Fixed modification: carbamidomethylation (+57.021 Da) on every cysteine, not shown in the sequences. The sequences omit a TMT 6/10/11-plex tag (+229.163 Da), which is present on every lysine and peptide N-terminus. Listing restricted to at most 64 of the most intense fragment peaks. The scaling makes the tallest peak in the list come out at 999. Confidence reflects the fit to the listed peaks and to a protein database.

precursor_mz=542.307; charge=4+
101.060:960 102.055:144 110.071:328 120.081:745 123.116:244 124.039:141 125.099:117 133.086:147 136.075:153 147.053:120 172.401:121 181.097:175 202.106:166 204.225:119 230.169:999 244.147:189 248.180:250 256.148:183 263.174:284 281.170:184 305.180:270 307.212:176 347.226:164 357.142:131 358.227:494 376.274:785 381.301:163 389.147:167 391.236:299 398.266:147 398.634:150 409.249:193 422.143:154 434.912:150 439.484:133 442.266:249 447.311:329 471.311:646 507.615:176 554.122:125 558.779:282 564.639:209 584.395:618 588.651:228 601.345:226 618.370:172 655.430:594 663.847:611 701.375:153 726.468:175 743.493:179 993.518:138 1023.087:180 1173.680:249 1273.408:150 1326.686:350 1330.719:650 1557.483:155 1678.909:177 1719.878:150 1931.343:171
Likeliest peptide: QLLAANPILEAFGNAK with a potassium ion in place of a proton (+37.956 Da) (unlocalised) 90%
Species: Nematostella vectensis | Neutral mass: 2165.199 Da
Peak identities:
101.060 960 none
102.055 144 none
110.071 328 none
120.081 745 imm(F)
123.116 244 none
124.039 141 none
125.099 117 none
133.086 147 none
136.075 153 none
147.053 120 none
172.401 121 none
181.097 175 none
202.106 166 none
204.225 119 none
230.169 999 whole tag
244.147 189 none
248.180 250 none
256.148 183 none
263.174 284 none
281.170 184 none
305.180 270 none
307.212 176 none
347.226 164 none
357.142 131 none
358.227 494 b(1)
376.274 785 y(1)
381.301 163 none
389.147 167 none
391.236 299 none
398.266 147 none
398.634 150 none
409.249 193 none
422.143 154 none
434.912 150 none
439.484 133 none
442.266 249 none
447.311 329 y(2)
471.311 646 b(2)
507.615 176 none
554.122 125 none
558.779 282 y(8)²⁺
564.639 209 none
584.395 618 b(3)
588.651 228 none
601.345 226 y(4)-NH3
618.370 172 y(4)
655.430 594 b(4)
663.847 611 y(10)²⁺
701.375 153 none
726.468 175 b(5)
743.493 179 none
993.518 138 none
1023.087 180 none
1173.680 249 none
1273.408 150 none
1326.686 350 y(10)
1330.719 650 b(10)
1557.483 155 none
1678.909 177 none
1719.878 150 b(14)
1931.343 171 none

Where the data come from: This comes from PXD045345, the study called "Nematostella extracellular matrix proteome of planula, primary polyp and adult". The sample under study is from Nematostella vectensis. The sample: material: decellularized mesoglea (extracellular matrix). Digested with trypsin. Measurements were performed with Q Exactive as the instrument.